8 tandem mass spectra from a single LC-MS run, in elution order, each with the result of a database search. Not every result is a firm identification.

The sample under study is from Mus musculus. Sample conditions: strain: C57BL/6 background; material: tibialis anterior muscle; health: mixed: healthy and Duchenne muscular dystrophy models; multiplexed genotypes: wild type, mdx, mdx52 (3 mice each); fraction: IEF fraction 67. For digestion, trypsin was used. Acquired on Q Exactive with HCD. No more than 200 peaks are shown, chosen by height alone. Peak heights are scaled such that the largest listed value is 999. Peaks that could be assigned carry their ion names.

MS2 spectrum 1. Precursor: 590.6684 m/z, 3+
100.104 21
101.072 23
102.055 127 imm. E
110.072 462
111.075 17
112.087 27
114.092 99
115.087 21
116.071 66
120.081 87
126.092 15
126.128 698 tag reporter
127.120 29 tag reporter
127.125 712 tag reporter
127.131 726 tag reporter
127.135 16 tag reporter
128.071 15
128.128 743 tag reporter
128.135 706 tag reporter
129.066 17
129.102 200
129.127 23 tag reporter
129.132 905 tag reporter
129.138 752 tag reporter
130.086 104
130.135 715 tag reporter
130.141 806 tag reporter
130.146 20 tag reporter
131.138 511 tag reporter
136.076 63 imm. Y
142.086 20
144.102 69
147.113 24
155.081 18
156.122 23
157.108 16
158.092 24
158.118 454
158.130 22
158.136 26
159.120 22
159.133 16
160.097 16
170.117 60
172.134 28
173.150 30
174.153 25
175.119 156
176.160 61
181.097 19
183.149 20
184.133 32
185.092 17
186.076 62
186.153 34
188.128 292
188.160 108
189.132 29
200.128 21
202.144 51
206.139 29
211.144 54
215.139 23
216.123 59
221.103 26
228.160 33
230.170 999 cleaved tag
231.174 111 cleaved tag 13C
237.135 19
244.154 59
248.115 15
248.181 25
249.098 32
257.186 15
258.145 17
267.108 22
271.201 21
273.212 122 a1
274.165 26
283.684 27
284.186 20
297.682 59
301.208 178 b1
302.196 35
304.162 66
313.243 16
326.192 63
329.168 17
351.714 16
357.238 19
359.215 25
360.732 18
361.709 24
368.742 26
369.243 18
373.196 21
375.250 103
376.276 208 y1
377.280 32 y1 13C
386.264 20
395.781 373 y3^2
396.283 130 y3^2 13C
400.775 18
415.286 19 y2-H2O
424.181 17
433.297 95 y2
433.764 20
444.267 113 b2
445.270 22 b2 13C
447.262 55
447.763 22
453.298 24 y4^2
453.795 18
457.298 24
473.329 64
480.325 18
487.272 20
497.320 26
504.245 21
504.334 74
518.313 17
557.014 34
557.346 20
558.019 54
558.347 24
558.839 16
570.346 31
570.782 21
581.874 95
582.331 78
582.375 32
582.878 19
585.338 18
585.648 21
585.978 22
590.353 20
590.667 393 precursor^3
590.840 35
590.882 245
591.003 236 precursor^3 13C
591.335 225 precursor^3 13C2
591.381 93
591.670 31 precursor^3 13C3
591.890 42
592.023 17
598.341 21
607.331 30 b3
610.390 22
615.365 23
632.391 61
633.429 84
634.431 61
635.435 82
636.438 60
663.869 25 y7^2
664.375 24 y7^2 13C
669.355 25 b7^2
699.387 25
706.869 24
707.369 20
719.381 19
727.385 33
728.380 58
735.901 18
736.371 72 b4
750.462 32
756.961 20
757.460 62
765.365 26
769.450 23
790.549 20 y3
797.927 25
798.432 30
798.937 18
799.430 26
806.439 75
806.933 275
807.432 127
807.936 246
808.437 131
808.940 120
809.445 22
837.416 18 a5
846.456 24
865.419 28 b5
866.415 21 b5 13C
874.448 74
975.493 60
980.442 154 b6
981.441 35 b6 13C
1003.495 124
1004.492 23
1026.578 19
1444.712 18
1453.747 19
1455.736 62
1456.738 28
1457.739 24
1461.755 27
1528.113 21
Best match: [TMT6plex]-AE[Methyl]YEEDK[TMT6plex]GK[TMT6plex]
Reliability: 0.90
Backbone bonds with an ion: 8 of 8
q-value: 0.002
From protein: Nebulin (Neb, A0A571BF58)
Measured neutral mass: 1768.983 Da

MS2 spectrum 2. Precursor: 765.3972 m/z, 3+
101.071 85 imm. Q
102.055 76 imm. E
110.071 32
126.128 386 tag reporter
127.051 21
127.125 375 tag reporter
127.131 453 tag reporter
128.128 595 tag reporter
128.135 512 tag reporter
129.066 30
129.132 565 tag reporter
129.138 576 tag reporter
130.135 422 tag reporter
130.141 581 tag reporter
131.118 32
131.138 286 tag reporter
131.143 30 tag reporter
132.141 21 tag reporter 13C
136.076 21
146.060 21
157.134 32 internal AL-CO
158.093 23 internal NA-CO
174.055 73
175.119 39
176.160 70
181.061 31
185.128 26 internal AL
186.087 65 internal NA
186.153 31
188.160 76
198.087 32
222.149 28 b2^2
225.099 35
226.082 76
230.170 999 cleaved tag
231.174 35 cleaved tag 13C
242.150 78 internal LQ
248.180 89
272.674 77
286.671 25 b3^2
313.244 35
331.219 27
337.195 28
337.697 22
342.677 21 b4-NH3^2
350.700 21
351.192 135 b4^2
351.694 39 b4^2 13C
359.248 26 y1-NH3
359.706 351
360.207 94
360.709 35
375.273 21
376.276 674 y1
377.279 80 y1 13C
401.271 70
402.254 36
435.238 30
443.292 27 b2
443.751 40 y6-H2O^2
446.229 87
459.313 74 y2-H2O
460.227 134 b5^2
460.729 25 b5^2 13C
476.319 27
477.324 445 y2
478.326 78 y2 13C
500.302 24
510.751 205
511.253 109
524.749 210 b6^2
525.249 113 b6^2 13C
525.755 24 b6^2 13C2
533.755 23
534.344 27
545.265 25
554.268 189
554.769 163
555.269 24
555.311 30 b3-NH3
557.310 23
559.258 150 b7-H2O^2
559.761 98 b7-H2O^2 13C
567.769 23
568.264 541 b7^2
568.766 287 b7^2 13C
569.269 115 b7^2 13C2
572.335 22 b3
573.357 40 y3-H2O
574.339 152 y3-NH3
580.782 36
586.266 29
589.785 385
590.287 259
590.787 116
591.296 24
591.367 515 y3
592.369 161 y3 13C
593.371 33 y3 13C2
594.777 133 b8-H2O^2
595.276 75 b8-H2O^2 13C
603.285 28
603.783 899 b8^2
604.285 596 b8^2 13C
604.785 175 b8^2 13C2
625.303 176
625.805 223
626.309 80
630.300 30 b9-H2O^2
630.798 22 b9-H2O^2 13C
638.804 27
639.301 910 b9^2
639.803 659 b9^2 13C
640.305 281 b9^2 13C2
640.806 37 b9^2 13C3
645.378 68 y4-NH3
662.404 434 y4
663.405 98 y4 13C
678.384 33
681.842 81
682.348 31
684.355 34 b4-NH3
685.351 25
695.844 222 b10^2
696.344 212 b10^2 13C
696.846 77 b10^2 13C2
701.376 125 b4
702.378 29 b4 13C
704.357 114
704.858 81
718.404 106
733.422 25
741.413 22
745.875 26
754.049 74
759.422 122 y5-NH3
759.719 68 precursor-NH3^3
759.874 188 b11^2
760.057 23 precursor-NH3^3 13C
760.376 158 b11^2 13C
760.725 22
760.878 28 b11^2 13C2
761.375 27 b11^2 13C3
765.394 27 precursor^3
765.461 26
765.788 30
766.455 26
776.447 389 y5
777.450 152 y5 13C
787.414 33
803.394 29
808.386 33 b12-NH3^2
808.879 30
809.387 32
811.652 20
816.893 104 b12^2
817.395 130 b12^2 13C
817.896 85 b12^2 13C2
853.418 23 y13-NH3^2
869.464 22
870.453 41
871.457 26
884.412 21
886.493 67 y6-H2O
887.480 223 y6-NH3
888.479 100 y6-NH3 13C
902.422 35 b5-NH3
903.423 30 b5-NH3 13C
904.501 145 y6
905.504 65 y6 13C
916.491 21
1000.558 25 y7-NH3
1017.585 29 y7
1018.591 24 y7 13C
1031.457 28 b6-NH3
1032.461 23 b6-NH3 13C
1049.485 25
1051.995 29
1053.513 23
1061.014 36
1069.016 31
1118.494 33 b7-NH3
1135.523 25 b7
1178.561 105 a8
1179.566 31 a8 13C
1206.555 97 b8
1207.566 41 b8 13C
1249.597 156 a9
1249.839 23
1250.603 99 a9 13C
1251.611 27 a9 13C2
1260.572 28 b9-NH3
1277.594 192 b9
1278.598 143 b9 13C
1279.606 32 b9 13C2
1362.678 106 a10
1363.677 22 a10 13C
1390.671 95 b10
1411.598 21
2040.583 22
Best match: [TMT6plex]-GREEW[Dioxidation]ESAALQNANTK[TMT6plex]
Reliability: 0.90
Backbone bonds with an ion: 14 of 15
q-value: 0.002
From protein: E3 ubiquitin-protein ligase UBR4 (Ubr4, A2AN08)
Measured neutral mass: 2293.170 Da

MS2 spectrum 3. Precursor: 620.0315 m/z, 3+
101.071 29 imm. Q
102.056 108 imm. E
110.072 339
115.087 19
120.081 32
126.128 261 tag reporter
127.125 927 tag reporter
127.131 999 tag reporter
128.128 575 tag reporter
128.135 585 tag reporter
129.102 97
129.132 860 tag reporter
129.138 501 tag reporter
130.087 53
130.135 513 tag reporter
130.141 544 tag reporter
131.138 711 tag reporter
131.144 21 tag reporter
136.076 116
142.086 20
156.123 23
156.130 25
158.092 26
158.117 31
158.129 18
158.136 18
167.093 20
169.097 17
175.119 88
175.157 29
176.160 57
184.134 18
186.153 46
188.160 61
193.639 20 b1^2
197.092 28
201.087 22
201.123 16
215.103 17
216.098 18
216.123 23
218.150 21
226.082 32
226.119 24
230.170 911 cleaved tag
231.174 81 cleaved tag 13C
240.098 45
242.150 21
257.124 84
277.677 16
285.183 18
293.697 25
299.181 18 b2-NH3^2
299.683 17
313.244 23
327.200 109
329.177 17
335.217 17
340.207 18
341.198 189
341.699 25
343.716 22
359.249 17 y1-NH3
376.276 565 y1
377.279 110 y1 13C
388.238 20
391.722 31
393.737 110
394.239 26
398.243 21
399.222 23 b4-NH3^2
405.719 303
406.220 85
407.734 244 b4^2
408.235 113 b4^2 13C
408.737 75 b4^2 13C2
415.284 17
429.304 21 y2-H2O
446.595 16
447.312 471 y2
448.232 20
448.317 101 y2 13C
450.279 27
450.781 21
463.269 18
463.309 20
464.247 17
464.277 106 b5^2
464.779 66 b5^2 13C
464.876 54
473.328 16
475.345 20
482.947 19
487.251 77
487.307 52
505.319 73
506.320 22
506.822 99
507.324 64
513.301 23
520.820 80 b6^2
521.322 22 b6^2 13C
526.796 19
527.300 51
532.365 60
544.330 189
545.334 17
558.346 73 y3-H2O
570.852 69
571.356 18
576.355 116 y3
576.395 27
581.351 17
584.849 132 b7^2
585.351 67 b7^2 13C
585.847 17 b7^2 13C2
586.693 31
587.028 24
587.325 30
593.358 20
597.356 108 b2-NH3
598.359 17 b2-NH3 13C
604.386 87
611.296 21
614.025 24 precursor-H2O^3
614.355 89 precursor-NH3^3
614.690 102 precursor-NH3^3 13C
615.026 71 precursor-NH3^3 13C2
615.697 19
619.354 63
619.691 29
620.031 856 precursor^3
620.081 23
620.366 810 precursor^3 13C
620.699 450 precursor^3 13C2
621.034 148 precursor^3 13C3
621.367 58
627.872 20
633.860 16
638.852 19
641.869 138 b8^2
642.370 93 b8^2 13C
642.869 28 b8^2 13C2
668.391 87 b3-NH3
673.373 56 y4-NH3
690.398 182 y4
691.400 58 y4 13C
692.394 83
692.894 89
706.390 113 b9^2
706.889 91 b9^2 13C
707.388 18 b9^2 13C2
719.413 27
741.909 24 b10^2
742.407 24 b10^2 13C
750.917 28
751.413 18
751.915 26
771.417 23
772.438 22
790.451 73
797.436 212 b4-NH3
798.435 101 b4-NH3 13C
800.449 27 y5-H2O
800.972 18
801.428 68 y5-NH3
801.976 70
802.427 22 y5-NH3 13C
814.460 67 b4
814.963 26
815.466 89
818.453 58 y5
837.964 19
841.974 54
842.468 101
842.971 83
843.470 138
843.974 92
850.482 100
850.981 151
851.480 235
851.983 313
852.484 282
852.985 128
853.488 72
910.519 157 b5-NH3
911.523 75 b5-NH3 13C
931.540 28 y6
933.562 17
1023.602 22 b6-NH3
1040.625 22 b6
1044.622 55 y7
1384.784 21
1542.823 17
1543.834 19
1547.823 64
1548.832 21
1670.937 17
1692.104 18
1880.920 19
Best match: [TMT6plex]-RK[Succinyl]AELLQNEAK[TMT6plex]
Reliability: 0.90
Backbone bonds with an ion: 8 of 10
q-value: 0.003
From protein: Laminin subunit beta-1 (Lamb1, P02469)
Measured neutral mass: 1857.073 Da

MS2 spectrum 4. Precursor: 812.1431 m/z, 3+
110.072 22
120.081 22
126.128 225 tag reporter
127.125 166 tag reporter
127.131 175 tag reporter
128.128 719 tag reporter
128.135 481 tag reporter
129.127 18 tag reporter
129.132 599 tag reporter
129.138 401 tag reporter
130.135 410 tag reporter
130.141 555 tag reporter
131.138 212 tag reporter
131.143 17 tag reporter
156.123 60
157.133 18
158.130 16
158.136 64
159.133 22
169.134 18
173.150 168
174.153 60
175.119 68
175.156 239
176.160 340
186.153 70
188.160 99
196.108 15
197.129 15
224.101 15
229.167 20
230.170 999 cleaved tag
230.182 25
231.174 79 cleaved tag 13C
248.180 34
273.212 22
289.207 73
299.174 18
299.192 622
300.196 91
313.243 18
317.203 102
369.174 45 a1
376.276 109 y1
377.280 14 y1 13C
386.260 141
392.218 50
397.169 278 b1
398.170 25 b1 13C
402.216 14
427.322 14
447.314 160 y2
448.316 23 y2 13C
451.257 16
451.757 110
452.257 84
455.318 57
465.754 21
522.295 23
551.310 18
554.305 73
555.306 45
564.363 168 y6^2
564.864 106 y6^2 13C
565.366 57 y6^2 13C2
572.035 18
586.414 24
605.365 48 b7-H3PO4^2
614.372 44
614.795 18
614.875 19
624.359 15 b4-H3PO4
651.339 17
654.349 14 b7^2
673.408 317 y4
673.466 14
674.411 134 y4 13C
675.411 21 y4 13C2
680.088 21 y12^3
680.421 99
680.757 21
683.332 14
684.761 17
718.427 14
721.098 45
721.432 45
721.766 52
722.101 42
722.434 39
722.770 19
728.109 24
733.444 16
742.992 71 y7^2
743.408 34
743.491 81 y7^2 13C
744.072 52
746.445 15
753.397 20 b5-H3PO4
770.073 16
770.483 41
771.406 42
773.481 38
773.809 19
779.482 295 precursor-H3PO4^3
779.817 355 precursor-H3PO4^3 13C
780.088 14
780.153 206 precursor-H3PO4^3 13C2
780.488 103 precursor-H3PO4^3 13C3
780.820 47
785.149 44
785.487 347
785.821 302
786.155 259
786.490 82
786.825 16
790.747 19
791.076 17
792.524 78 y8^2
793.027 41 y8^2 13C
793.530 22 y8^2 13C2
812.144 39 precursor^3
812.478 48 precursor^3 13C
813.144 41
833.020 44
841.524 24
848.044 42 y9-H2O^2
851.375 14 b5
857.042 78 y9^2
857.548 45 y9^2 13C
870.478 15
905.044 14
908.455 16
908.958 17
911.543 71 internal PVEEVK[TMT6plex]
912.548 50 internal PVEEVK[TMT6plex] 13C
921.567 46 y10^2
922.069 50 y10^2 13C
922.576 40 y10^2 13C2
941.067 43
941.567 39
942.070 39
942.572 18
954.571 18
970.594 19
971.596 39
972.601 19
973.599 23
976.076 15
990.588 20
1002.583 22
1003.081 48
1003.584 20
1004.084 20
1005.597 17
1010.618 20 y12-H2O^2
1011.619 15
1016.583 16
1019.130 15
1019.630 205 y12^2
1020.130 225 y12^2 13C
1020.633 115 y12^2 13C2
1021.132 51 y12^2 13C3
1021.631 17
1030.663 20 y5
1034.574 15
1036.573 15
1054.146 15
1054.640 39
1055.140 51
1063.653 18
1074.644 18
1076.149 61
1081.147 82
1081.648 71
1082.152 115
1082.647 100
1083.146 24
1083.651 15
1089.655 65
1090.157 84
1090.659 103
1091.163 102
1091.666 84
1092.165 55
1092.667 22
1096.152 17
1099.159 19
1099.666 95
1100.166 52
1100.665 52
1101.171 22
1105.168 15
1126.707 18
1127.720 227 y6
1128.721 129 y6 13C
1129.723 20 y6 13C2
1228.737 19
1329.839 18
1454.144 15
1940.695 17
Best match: [TMT6plex]-S[Phospho]PVEEVK[TMT6plex]PK[TMT6plex]PEAK[TMT6plex]
Reliability: 0.99
Backbone bonds with an ion: 10 of 12
From protein: Neurofilament medium polypeptide (Nefm, P08553)
Measured neutral mass: 2433.407 Da

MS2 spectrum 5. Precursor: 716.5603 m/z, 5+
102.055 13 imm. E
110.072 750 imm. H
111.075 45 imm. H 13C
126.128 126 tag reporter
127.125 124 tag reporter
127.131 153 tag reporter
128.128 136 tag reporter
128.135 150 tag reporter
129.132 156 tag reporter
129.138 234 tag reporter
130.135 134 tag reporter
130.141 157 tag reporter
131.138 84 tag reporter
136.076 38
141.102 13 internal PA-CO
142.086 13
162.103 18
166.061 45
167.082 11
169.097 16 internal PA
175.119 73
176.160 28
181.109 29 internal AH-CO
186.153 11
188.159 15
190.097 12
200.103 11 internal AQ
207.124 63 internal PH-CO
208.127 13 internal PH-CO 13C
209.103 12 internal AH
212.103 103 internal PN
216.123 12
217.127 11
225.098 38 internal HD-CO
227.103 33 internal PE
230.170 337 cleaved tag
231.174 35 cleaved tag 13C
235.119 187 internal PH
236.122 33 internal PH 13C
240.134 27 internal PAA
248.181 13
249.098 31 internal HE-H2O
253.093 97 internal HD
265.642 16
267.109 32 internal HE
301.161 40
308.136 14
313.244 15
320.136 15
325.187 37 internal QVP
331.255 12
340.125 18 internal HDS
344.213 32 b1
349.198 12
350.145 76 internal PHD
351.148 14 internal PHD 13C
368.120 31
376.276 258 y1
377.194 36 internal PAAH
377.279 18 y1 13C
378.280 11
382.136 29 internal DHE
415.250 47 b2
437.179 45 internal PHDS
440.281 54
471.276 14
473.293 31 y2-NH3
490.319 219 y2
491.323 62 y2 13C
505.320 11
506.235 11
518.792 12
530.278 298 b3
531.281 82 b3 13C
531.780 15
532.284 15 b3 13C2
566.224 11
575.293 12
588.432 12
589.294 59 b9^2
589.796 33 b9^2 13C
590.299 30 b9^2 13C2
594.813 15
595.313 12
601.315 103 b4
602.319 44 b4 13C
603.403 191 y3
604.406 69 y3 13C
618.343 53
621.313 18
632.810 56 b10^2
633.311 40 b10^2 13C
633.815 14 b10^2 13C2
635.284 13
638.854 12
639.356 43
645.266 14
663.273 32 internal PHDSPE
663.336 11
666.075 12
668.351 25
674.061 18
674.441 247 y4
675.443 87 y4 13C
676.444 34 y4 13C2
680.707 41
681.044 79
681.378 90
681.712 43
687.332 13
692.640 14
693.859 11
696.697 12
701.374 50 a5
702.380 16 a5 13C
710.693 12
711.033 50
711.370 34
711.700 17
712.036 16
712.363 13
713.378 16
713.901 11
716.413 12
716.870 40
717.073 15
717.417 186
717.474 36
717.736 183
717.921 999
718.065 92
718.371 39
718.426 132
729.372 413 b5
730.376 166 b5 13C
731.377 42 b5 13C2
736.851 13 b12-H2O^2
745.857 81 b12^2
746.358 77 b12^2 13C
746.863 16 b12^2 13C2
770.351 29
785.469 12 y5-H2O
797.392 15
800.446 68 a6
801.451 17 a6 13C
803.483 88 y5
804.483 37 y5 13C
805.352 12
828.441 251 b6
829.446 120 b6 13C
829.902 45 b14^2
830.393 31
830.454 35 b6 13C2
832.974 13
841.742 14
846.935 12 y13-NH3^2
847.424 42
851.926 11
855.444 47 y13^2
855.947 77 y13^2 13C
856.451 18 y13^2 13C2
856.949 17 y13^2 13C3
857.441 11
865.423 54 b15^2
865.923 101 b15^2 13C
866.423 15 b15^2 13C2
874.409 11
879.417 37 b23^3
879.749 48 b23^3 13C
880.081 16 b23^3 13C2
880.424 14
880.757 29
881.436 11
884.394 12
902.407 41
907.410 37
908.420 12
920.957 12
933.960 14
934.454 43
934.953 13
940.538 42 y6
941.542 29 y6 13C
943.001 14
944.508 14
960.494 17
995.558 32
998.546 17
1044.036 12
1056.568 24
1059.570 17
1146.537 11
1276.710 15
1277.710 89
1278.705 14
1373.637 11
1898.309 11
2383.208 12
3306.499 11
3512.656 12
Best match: [TMT6plex]-NADAQVPHDSPEPAAHPNLC[Carbamidomethyl]GIDHEALNK[TMT6plex] selected as M+3
Reliability: 0.85
Other candidates: [TMT6plex]-NADAQVPHDSPEPAAHPN[Deamidated]LC[Carbamidomethyl]GIDHEALNK[TMT6plex] selected as M+2 (confidence 0.10)
The extra dalton could be deamidation or an isotope peak.
Backbone bonds with an ion: 18 of 28
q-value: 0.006
From protein: Putative ribosome-binding factor A, mitochondrial (Rbfa, Q6P3B9)
Measured neutral mass: 3577.765 Da (M+3 peak)

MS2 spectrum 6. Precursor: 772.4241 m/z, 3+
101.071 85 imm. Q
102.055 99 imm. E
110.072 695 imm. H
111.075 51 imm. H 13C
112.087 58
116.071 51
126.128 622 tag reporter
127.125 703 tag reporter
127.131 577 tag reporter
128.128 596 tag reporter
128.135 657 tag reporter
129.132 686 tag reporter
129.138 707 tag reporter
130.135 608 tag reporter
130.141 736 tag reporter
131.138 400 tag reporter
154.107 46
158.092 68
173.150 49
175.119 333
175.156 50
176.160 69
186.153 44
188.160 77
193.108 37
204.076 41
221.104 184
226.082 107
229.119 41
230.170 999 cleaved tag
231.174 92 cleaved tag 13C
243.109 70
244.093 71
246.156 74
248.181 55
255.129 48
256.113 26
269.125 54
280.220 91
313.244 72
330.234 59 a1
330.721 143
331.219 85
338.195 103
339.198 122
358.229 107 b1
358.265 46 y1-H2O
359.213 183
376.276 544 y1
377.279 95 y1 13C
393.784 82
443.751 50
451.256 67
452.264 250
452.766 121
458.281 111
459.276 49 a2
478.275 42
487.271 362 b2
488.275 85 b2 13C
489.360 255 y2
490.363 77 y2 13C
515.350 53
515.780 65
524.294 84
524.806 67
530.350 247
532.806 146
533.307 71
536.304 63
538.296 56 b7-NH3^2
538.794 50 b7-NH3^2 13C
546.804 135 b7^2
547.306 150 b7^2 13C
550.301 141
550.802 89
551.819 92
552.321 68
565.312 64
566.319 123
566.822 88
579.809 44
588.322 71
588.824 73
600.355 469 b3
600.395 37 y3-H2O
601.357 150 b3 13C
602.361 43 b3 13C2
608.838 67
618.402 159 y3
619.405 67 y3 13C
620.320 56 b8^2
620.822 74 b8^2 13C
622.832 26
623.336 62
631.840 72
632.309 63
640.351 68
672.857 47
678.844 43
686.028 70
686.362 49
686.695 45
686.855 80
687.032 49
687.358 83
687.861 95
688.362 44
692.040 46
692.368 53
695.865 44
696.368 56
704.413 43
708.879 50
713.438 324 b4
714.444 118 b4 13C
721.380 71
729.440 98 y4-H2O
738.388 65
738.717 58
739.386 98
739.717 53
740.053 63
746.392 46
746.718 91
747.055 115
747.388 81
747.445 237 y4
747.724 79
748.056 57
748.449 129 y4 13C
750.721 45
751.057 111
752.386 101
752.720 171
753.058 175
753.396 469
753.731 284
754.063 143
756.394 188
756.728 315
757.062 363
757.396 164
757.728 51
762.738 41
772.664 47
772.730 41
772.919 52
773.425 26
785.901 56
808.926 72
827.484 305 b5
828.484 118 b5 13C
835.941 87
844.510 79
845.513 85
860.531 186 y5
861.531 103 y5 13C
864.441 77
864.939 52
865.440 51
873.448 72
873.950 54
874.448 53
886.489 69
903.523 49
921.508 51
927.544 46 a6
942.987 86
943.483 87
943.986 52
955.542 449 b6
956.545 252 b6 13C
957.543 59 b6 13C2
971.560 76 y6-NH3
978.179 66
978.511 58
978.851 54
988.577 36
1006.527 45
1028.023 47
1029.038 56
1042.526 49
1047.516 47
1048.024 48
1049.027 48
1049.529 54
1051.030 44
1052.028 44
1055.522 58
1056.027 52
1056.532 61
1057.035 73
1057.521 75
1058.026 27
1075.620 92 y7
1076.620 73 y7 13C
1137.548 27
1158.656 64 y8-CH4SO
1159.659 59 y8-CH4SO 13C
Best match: [TMT6plex]-QELINQHM[Oxidation]SQIEELK[TMT6plex] selected as M+1
Reliability: 0.98
Backbone bonds with an ion: 13 of 14
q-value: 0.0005
From protein: A-kinase anchor protein 9 (Akap9, Q70FJ1)
Measured neutral mass: 2314.250 Da (M+1 peak)

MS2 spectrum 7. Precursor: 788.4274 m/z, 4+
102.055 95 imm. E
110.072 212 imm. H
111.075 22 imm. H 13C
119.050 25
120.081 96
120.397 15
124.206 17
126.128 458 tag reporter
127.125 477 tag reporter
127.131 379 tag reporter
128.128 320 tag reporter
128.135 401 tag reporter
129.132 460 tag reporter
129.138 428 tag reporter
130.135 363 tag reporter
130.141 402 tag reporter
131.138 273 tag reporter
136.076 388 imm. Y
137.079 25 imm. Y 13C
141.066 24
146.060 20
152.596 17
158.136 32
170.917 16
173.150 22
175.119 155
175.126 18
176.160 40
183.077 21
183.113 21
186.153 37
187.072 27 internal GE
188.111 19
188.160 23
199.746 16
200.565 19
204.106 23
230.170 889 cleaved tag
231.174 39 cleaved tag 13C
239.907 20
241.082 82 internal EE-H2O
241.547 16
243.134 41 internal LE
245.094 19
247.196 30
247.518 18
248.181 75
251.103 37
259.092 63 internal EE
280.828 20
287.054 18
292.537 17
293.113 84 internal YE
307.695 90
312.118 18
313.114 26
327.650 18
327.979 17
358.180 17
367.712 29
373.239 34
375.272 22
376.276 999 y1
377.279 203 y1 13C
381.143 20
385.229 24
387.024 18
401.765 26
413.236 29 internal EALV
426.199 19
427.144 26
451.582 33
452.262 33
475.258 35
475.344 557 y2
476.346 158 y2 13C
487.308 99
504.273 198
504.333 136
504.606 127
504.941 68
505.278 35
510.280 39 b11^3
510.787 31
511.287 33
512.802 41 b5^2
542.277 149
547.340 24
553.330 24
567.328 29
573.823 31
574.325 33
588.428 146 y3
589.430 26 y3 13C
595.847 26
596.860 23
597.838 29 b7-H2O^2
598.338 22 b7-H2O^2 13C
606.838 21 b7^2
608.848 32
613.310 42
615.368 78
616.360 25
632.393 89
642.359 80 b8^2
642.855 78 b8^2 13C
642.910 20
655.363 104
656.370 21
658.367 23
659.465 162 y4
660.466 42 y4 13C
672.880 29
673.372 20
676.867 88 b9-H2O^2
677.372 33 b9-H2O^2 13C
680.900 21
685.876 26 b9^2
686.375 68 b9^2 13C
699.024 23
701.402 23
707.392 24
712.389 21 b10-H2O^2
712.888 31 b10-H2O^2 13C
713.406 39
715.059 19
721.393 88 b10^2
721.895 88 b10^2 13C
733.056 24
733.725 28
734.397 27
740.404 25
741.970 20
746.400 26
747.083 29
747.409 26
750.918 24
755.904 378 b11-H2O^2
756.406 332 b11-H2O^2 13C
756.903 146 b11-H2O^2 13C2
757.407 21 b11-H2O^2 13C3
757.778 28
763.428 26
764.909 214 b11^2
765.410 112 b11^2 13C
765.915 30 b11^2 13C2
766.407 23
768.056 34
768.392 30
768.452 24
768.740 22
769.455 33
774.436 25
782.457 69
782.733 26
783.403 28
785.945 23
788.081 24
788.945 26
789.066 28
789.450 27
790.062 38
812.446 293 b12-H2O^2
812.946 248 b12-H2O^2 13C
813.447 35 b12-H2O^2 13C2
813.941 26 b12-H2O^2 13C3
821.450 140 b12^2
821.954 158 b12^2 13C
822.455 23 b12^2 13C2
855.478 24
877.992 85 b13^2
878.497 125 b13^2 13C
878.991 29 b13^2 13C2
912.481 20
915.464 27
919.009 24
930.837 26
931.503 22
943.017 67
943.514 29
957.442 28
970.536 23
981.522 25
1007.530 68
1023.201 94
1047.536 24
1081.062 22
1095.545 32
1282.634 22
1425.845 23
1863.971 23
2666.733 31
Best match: [TMT6plex]-NK[TMT6plex]HGETSASASLLEEADYEALVK[TMT6plex] selected as M+1
Reliability: 0.99
Backbone bonds with an ion: 12 of 22
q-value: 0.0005
From protein: Titin (Ttn, A2ASS6)
Measured neutral mass: 3149.680 Da (M+1 peak)

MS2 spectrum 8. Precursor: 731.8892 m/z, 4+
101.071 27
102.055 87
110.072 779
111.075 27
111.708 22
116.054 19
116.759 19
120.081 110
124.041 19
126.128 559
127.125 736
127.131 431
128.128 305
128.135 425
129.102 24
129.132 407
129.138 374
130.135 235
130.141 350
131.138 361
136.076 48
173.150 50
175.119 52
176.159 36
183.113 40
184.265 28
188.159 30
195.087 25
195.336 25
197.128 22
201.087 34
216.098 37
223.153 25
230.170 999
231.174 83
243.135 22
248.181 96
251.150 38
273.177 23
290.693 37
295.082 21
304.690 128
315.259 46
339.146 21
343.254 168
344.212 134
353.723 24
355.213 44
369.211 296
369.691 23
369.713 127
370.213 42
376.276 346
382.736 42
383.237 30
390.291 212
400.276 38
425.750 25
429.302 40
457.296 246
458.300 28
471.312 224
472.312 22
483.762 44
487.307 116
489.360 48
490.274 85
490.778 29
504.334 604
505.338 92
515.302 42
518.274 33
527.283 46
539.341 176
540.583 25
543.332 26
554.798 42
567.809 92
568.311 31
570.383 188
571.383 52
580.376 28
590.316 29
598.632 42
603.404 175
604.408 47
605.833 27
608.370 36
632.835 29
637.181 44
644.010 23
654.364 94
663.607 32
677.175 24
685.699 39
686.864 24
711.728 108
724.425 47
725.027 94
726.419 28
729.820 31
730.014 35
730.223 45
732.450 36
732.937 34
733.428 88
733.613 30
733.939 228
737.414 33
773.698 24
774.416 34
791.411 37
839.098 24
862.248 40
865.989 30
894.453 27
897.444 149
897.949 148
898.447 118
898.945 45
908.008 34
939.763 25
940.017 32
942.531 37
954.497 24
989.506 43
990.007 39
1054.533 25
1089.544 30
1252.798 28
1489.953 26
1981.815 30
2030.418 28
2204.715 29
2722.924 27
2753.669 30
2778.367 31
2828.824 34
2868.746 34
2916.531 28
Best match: not identified
Measured neutral mass: 2923.528 Da